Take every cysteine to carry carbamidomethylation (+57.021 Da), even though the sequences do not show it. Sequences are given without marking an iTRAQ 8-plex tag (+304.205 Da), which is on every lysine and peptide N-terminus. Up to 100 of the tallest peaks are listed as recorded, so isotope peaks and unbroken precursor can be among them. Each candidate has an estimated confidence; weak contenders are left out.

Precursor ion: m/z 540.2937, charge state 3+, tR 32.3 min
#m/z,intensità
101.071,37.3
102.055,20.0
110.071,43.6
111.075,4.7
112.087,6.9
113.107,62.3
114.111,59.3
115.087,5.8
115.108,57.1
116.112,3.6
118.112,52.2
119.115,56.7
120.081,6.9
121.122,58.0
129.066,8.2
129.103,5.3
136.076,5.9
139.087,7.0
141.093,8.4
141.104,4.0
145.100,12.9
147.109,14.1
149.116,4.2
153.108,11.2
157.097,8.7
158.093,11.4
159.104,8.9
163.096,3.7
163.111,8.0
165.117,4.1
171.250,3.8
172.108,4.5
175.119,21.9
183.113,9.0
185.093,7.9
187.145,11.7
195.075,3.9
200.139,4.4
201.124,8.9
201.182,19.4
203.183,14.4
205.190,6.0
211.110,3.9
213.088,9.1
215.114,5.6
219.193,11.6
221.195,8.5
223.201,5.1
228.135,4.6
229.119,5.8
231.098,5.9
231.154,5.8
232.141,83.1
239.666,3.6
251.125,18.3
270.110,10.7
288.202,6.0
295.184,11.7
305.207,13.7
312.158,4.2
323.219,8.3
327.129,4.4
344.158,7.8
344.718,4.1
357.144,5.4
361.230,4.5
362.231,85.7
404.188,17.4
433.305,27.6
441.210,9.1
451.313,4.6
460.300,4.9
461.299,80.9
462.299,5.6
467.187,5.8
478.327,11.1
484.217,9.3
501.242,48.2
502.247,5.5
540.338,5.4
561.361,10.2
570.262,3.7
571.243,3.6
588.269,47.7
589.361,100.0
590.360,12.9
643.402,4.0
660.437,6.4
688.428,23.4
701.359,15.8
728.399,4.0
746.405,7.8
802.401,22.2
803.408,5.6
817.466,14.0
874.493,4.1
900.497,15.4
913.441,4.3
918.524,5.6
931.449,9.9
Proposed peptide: GVQVETISPGDGR (high)
Elemental formula: C61[13C]7H115N20[15N]O24 | Calculated monoisotopic mass: 1617.8629 Da | Precursor error: -2.2 ppm | Bond coverage: 11 of 12 | Precursor neutral mass: 1617.859 Da | Order not fixed by the main ion series: G10-D11
Peak assignments: Imm-Q = 101.071, Imm-E = 102.055, Imm-R-NH3 = 112.087, reporter ion = 113.107, reporter ion = 114.111, reporter ion = 115.108, reporter ion = 116.112, reporter ion = 118.112, reporter ion = 119.115, reporter ion = 121.122, internal-SP-CO = 157.097, y1-NH3 = 158.093, y1 = 175.119, internal-IS-H2O = 183.113, internal-SP = 185.093, internal-VQ-CO = 200.139, internal-IS = 201.124, internal-ET-H2O = 213.088, y2-NH3 = 215.114, internal-VQ = 228.135, internal-VE = 229.119, internal-ET = 231.098, y2 = 232.141, y5^2+ = 251.125, internal-PGD = 270.110, internal-PGDG = 327.129, b1 = 362.231, y4 = 404.188, a2 = 433.305, b2 = 461.299, b2 M+1 = 462.299, y5-NH3 = 484.217, y5 = 501.242, y5 M+1 = 502.247, a3 = 561.361, y6-H2O = 570.262, y6-NH3 = 571.243, y6 = 588.269, b3 = 589.361, b3 M+1 = 590.360, a4 = 660.437, b4 = 688.428, y7 = 701.359, y8 = 802.401, y8 M+1 = 803.408, b5 = 817.466, b6-H2O = 900.497, y9-H2O = 913.441, b6 = 918.524, y9 = 931.449

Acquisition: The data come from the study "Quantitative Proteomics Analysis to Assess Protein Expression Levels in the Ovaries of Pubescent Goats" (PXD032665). The origin of the sample is Capra hircus. The sample: strain: Anhui white goat; material: ovary; itraq mix: prepubertal and pubertal ovaries. Proteolysis was carried out with trypsin. Measured on Q Exactive HF.